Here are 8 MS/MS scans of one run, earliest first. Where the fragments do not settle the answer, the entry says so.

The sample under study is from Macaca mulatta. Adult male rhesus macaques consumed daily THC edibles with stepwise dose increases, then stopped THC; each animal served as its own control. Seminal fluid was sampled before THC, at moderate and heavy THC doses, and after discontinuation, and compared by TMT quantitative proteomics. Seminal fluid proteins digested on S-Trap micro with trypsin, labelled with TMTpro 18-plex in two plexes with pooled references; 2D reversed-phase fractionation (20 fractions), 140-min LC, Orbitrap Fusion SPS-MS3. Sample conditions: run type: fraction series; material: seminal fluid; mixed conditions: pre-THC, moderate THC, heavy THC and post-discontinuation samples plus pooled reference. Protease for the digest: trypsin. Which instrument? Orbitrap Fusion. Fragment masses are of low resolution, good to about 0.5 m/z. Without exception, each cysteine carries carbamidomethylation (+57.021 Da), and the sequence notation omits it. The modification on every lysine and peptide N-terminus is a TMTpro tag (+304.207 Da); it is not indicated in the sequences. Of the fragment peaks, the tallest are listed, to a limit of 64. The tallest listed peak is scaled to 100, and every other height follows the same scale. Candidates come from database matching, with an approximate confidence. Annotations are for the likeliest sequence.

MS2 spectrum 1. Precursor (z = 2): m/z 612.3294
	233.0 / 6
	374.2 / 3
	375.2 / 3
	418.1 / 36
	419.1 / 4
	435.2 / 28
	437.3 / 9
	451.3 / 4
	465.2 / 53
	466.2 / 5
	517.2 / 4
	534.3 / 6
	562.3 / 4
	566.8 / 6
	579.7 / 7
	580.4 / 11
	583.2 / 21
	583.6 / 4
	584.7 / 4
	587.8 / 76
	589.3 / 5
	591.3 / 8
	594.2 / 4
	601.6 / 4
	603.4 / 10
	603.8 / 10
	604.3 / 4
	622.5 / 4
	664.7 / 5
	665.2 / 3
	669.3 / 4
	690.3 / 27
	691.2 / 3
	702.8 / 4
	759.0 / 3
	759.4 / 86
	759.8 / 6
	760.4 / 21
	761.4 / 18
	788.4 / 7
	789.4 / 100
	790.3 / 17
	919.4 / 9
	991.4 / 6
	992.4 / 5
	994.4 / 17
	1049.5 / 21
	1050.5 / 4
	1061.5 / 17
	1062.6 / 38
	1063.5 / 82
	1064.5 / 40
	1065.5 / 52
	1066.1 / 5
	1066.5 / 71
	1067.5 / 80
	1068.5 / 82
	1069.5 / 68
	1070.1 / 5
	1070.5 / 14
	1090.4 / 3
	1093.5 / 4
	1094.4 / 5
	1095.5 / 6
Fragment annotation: 418.1 = y3-17; 419.1 = y3-17 isotope; 435.2 = y3; 437.3 = a1; 465.2 = b1; 466.2 = b1 isotope; 517.2 = y4-17; 562.3 = b2; 603.4 = parent-18^2; 690.3 = b3; 691.2 = b3 isotope; 759.4 = y6; 789.4 = b4; 790.3 = b4 isotope; 1049.5 = b6; 1050.5 = b6 isotope
Candidates:
1) CPQVPYR (tentative)

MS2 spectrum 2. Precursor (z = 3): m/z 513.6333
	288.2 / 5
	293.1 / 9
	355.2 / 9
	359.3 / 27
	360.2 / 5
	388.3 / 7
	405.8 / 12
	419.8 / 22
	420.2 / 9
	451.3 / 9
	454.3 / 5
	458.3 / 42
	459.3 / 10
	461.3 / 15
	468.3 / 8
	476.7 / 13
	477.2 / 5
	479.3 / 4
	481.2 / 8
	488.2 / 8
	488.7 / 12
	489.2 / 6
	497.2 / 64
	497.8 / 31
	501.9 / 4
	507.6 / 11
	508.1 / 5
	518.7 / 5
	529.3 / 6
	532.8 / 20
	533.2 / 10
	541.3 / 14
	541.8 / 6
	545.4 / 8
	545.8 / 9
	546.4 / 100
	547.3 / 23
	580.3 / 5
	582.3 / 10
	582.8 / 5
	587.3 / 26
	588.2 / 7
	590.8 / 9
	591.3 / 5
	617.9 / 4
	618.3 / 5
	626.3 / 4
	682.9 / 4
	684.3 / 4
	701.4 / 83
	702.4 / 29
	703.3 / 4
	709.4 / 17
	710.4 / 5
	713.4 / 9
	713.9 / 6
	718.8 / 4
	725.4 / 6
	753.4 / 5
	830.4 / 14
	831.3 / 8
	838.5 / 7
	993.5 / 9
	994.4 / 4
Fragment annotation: 419.8 = b5^2; 476.7 = b6^2; 488.2 = y8-18^2; 497.2 = y8^2; 507.6 = parent-18^3; 532.8 = y9^2; 546.4 = b3; 547.3 = b3 isotope; 682.9 = b10^2; 684.3 = y6-17; 701.4 = y6; 702.4 = y6 isotope; 709.4 = b4; 710.4 = b4 isotope; 830.4 = y7; 831.3 = y7 isotope; 838.5 = b5; 993.5 = y8; 994.4 = y8 isotope
Candidates:
1) LGAYELVTGRR (fairly confident)

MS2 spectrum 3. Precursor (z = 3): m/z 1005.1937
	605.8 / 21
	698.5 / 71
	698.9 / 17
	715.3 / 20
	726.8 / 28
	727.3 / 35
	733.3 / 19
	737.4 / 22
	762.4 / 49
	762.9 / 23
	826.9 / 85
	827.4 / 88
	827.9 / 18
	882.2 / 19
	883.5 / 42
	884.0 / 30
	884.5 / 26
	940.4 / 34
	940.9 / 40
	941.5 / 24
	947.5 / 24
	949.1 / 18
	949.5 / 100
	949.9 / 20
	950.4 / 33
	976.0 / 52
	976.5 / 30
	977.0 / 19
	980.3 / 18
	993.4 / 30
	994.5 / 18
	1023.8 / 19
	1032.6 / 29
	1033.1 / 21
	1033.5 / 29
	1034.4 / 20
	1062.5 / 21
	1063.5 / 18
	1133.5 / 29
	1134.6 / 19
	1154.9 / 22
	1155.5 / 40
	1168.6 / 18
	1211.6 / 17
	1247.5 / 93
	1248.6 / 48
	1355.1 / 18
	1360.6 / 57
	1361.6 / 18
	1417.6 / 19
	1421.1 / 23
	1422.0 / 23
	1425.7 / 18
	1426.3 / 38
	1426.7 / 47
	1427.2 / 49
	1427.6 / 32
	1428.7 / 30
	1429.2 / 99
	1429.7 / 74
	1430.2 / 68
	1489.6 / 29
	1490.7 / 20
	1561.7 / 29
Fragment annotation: none
Candidates: unassigned

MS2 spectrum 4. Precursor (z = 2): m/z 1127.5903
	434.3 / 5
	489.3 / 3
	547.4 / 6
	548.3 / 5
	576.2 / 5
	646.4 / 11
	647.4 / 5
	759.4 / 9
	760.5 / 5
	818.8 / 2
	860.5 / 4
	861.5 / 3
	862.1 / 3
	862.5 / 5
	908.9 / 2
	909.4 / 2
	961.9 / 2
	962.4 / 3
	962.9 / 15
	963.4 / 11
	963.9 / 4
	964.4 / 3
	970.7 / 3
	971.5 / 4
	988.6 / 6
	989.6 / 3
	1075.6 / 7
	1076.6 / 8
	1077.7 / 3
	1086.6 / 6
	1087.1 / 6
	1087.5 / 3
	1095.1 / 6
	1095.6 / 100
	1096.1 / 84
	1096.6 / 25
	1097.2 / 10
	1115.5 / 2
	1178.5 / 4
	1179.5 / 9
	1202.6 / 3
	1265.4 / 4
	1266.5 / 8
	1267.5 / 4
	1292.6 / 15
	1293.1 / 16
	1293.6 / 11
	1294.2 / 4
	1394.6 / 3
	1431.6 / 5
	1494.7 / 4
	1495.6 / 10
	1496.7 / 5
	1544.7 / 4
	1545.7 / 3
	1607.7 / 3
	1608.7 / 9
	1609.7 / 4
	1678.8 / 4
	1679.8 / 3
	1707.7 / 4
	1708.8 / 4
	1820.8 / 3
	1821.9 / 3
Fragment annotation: none
Candidates: no reliable match

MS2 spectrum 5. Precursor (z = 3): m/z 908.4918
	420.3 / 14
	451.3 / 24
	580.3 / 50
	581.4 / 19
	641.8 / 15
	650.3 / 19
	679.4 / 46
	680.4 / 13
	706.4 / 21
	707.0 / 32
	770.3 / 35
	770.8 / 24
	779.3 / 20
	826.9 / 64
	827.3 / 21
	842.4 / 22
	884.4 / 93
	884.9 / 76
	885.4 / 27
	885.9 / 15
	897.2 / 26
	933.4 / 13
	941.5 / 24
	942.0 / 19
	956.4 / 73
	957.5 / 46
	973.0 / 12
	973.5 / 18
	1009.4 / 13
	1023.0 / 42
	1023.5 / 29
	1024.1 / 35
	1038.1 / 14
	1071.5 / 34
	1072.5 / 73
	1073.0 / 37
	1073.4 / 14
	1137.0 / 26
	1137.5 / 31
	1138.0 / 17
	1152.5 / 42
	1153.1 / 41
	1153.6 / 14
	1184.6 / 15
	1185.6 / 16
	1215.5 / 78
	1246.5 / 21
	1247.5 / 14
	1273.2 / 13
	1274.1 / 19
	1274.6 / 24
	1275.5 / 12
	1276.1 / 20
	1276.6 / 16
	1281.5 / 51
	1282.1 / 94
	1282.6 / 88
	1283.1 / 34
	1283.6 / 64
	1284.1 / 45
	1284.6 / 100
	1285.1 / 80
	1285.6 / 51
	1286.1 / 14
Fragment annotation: none
Candidates: no peptide assigned

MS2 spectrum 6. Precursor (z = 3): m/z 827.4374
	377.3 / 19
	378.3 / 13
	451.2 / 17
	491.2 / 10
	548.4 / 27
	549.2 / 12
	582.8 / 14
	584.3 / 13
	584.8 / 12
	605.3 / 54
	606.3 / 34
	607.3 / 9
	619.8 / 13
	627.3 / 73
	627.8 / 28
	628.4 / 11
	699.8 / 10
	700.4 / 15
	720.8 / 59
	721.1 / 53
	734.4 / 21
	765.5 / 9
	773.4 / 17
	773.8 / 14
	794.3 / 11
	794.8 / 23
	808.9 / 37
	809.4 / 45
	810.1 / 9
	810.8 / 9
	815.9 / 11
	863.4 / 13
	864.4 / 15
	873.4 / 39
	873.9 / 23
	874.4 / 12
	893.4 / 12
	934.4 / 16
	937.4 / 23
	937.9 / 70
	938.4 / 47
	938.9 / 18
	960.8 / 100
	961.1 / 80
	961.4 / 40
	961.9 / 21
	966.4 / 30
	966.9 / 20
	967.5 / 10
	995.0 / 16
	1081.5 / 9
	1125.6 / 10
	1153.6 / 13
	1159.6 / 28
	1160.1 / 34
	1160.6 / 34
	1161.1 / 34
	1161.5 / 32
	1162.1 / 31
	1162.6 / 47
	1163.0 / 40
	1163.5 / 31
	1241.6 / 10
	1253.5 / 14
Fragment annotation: none
Candidates: no peptide assigned

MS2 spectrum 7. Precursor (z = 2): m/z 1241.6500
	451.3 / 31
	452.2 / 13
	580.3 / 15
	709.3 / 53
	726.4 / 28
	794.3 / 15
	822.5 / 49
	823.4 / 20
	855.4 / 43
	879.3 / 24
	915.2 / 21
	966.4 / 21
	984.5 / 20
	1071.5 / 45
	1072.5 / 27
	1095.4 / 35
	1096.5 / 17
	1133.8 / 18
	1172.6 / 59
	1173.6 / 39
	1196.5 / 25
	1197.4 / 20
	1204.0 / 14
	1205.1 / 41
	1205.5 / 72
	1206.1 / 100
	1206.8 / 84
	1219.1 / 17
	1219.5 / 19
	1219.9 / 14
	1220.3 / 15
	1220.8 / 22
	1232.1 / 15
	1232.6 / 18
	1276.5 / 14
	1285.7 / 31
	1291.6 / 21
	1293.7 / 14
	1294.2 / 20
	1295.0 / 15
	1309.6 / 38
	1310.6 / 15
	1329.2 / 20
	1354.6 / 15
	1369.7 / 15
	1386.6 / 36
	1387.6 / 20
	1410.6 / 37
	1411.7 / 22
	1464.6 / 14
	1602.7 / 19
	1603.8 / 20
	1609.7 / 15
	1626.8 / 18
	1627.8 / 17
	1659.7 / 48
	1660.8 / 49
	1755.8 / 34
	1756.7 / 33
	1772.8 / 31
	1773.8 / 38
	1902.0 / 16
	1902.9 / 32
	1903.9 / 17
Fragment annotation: none
Candidates: not identified

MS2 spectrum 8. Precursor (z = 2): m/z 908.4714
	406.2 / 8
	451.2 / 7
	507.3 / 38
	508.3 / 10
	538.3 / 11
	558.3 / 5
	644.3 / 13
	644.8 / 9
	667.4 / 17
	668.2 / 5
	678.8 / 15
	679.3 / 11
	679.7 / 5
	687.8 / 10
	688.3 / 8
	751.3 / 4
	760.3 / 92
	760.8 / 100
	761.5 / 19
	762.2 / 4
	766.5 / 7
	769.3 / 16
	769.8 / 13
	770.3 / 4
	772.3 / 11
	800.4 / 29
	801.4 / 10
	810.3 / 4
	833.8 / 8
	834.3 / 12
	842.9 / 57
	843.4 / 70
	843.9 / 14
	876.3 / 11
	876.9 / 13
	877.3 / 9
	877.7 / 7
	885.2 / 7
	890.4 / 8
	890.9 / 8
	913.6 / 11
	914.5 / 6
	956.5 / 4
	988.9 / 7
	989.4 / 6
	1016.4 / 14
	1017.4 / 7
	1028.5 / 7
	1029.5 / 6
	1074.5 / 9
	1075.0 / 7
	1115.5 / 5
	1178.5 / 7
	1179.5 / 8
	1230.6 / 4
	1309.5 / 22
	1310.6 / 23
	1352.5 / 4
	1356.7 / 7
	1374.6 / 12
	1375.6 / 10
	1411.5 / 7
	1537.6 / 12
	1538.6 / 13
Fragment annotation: none
Candidates: unknown